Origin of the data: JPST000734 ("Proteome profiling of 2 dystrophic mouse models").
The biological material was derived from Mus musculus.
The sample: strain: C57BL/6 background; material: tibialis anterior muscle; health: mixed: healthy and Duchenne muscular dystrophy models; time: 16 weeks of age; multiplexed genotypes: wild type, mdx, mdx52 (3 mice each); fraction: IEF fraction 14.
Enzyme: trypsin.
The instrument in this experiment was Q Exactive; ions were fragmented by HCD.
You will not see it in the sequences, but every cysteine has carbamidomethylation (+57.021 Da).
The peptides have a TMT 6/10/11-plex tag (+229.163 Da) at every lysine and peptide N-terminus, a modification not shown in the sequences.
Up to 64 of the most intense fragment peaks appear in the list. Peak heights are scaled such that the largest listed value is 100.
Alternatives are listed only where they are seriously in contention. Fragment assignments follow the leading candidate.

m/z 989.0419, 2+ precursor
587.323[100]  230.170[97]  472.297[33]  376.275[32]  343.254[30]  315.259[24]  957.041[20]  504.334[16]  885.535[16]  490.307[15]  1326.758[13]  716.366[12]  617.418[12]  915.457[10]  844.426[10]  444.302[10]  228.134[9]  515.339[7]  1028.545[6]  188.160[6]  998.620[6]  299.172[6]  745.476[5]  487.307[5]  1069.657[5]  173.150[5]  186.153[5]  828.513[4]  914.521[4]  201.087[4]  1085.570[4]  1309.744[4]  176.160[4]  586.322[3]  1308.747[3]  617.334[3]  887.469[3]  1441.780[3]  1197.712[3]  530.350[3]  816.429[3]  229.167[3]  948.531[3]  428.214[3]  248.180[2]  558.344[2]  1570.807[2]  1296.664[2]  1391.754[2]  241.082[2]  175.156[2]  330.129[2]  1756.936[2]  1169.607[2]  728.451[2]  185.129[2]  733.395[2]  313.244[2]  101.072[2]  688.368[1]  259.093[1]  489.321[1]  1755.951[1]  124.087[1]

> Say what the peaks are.
376.275 y1 +K
504.334 y2 +Q
617.418 y3 +L
745.476 y4 +Q
343.254 b1 +I
472.297 b2 +E
587.323 b3 +D
716.366 b4 +E
844.426 b5 +Q
915.457 b6 +A
1028.545 b7 +L
1085.570 b8 +G
487.307 y2-NH3
728.451 y4-NH3
828.513 y5-CH4SO
885.535 y6-CH4SO
998.620 y7-CH4SO
1069.657 y8-CH4SO
1197.712 y9-CH4SO
1326.758 y10-CH4SO
1441.780 y11-CH4SO
1296.664 b10-CH4SO
315.259 a1
444.302 a2
688.368 a4
816.429 a5
887.469 a6
957.041 p-CH4SO++
185.129 internal AL
101.072 imm(Q)
230.170 tag ion

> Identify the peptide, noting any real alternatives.
IEDEQALGM[Oxidation]QLQK (confidence 99%)